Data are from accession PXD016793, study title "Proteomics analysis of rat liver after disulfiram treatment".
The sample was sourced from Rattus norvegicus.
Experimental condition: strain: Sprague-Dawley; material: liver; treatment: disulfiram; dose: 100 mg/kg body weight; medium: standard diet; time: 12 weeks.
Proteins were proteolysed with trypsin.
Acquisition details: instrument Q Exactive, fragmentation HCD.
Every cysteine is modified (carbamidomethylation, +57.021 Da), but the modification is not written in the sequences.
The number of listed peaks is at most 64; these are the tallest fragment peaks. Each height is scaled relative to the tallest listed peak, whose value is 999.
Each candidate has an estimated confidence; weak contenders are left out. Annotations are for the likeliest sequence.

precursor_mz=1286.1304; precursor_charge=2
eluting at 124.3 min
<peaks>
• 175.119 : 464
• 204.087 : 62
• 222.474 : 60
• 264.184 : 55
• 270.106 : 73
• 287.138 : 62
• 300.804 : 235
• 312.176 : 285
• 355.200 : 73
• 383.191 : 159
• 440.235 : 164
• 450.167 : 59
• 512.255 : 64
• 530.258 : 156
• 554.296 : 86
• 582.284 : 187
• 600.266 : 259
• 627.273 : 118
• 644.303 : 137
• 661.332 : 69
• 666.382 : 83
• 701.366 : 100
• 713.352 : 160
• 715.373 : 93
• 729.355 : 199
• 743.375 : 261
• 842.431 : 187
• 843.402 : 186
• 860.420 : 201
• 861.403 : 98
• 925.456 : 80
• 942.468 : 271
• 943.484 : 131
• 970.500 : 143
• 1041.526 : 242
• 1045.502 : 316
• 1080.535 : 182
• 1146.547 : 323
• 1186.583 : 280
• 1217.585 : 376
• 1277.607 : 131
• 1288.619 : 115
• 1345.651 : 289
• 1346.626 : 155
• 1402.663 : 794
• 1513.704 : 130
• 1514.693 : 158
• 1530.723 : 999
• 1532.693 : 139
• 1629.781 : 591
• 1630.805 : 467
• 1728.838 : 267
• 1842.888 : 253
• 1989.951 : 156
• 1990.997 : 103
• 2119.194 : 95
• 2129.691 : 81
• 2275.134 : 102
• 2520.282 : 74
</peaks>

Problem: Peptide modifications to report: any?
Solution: Yes, it is modified: deamidation on N5.

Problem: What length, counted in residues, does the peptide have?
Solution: The peptide has 25 residues.

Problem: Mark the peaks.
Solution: y1 +R (175.119) | y2 +H (312.176) | y3 +Q (440.235) | y4 +C (600.266) | y5 +L (713.352) | y6 +F (860.420) | y8 +GQ (1045.502) | y9 +T (1146.547) | y10 +A (1217.585) | y11 +A (1288.619) | y12 +G (1345.651) | y13 +G (1402.663) | y14 +Q (1530.723) | y15 +V (1629.781) | y16 +V (1728.838) | y17 +N (1842.888) | y18 +F (1989.951) | y20^2 +GL (1080.535) | y21 +N[Deamidated] (2275.134) | y22^2 +P (1186.583) | b7 (582.284) | b8 +F (729.355) | b9 +N (843.402) | b10 +V (942.468) | b11 +V (1041.526) | y14-NH3 (1513.704) | a7 (554.296) | precursor-NH3^2 (1277.607) | internal PN[Deamidated]G (270.106) | internal PN[Deamidated]GL (383.191) | internal PN[Deamidated]GLF (530.258) | internal PN[Deamidated]GLFN (644.303)

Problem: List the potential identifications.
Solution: AGAPN[Deamidated]GLFNVVQGGAATGQFLCQHR
How sure: high
Also possible: n/a

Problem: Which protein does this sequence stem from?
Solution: 4-trimethylaminobutyraldehyde dehydrogenase (Aldh9a1, Q9JLJ3), residues 199 to 223.

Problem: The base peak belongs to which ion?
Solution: At m/z 1530.723: y14, corresponding to the last 14 residues (QGGAATGQFLCQHR), charge 1+.